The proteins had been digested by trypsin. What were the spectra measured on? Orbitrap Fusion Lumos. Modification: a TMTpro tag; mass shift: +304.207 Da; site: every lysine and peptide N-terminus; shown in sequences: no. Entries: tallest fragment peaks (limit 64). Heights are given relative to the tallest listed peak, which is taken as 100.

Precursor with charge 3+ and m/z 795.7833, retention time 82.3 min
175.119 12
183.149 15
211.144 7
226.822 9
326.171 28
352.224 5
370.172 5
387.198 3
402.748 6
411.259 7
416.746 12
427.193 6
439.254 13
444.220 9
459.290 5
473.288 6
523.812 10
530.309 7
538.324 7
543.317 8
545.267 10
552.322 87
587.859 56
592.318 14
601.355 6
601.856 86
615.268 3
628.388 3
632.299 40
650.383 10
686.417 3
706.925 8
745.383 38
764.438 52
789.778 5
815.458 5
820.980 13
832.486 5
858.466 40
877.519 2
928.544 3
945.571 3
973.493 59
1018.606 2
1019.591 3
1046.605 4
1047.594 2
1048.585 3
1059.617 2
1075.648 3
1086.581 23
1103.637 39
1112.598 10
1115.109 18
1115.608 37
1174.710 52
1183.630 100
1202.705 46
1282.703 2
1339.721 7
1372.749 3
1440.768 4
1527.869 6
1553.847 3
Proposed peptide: RIEELTGVPIDIISTGPDR
Conf.: high, 99%
Error: +1.9 ppm
Backbone bonds with an ion: 15 of 18
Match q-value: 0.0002
Residues whose order the peaks leave open: R1-E3, P17-D18
Identified fragments: {"1183.630": "y11", "552.322": "b7++", "601.856": "b8++", "973.493": "y9", "1174.710": "a8", "764.438": "b11++", "1202.705": "b8", "858.466": "y8", "632.299": "y6", "1103.637": "b7", "745.383": "y7", "326.171": "internal PID", "1086.581": "y10", "183.149": "internal PI-CO", "592.318": "y11++", "439.254": "internal PIDI", "820.980": "b12++", "175.119": "y1", "416.746": "b4++", "523.812": "b6++", "545.267": "y5", "650.383": "b9++", "444.220": "y4", "543.317": "b7-H2O++", "706.925": "b10++", "1339.721": "y13", "211.144": "internal PI", "473.288": "b5++", "1527.869": "b11", "427.193": "y4-NH3", "789.778": "precursor-H2O+++", "352.224": "b3++", "370.172": "y3-NH3", "832.486": "b4", "815.458": "b4-NH3", "1440.768": "y14", "1075.648": "a7", "615.268": "y6-NH3", "1553.847": "y15", "928.544": "b5-NH3", "945.571": "b5", "686.417": "b3-NH3", "387.198": "y3", "877.519": "b13++", "1282.703": "y12"}